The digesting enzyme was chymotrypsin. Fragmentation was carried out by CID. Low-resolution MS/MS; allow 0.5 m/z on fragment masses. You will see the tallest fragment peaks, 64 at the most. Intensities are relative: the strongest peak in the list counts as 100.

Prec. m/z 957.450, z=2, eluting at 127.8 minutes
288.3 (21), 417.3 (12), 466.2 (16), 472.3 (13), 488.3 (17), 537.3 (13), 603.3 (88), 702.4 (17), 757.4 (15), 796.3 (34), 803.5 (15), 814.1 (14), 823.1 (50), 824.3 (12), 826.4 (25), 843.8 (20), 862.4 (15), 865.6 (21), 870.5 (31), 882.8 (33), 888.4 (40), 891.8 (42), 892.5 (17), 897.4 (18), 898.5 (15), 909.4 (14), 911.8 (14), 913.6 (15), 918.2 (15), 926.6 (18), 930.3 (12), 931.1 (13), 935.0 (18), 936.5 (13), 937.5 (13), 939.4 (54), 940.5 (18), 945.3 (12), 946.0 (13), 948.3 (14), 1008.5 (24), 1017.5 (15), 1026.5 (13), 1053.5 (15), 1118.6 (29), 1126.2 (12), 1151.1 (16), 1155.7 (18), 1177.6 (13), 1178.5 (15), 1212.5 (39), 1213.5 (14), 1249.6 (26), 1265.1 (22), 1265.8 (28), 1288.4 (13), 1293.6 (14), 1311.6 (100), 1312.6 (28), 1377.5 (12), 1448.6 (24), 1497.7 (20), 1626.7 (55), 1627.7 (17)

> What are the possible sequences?
[-17.0265]-QGTPVAQMTEDAVDAERL [secure, 99%]

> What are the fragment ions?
[(288.3, "y2"), (417.3, "y3"), (466.2, "b5"), (488.3, "y4"), (537.3, "b6"), (603.3, "y5"), (702.4, "y6"), (796.3, "b8"), (823.1, "y15^2+"), (888.4, "y8"), (891.8, "b17^2+"), (897.4, "b9"), (948.3, "precursor-18^2+"), (1008.5, "b10-18"), (1017.5, "y9"), (1026.5, "b10"), (1118.6, "y10"), (1212.5, "b12"), (1213.5, "b12 isotope"), (1249.6, "y11"), (1293.6, "b13-18"), (1311.6, "b13"), (1312.6, "b13 isotope"), (1377.5, "y12"), (1448.6, "y13"), (1497.7, "b15"), (1626.7, "b16")]